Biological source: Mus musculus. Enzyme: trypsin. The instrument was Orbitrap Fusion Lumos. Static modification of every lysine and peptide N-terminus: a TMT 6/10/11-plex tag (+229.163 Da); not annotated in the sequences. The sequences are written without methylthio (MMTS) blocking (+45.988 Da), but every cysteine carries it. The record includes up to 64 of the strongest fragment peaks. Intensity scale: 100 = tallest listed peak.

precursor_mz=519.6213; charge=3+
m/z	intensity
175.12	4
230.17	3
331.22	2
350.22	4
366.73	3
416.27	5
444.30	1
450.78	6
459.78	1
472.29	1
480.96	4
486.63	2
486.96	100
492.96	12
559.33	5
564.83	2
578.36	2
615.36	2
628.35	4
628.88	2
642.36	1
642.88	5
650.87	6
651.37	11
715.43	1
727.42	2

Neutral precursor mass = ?
The neutral mass is 1555.842 Da, from (m/z − 1.00728) × 3.

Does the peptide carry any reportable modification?
Yes. To report: phosphorylation on S4.

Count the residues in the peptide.
Length: 9 residues.

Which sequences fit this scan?
TLDS[+79.9663]VAKER
Probability: 99%
Also possible: none in contention

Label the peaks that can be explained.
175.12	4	y1
230.17	3	cleaved tag
331.22	2	b1
350.22	4	?
366.73	3	y4 2+
416.27	5	y5 2+
444.30	1	b2
450.78	6	y6-H3PO4 2+
459.78	1	?
472.29	1	?
480.96	4	?
486.63	2	?
486.96	100	p-H3PO4 3+
492.96	12	?
559.33	5	b3
564.83	2	y8-H3PO4 2+
578.36	2	b7-H3PO4 2+
615.36	2	?
628.35	4	b4-H3PO4
628.88	2	?
642.36	1	?
642.88	5	b8-H3PO4 2+
650.87	6	?
651.37	11	?
715.43	1	y4-NH3
727.42	2	b5-H3PO4

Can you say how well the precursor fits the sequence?
Using the theoretical m/z of 519.6198, one obtains an error of +2.8 ppm.

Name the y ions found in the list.
y1, y4 and y5.